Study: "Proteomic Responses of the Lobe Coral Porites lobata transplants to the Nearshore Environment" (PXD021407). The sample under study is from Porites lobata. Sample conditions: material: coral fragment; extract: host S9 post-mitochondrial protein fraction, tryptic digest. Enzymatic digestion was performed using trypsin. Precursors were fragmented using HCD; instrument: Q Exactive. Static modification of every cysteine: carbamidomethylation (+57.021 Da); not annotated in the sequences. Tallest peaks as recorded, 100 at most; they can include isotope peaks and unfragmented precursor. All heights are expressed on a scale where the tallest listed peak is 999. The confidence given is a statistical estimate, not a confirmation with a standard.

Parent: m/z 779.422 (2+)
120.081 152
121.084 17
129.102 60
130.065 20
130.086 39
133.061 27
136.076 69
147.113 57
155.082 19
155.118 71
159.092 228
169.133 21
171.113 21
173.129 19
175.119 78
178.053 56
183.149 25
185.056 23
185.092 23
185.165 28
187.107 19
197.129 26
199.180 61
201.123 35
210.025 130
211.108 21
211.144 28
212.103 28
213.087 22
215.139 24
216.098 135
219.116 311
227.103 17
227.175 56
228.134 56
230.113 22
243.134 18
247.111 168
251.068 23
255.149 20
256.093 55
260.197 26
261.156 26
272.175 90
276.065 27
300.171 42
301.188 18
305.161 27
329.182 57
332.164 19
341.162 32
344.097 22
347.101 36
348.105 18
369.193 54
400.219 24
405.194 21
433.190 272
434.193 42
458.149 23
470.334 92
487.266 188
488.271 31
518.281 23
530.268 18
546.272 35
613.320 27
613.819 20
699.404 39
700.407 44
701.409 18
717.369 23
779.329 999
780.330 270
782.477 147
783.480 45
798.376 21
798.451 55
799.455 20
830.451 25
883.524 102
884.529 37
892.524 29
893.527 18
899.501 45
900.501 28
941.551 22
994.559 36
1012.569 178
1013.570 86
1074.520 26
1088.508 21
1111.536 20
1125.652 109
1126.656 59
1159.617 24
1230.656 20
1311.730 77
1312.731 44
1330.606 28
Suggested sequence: M[Oxidation]VWIETPTNPLLK
Conf.: almost certain, 99%
Modifications: oxidation on M1 | Formula: C72H116N16O20S | Taxon: Porites lobata
Labelled peaks: 219.116 is a2, 433.190 is b3, 159.092 is immonium W, 1012.569 is y9, 247.111 is b2, 782.477 is y7, 1125.652 is y10, 883.524 is y8, 470.334 is y4, 1013.570 is y9 iso1, 1311.730 is y11, 129.102 is y1-H2O, 1126.656 is y10 iso1, 147.113 is y1, 369.193 is b3-CH4SO, 783.480 is y7 iso1, 1312.731 is y11 iso1, 434.193 is b3 iso1, 130.086 is y1-NH3, 884.529 is y8 iso1, 994.559 is y9-H2O, 546.272 is b4, 260.197 is y2, 518.281 is a4, 405.194 is a3, 1088.508 is b9
Likely co-fragmented peptide: TNLAM[Oxidation]ITPTIPGWK/2 at m/z 779.92, with 216.098 is b2, 329.182 is b3, 400.219 is b4, 487.266 is y4, 798.451 is y7, 899.501 is y8, 1159.617 is y10, 1230.656 is y11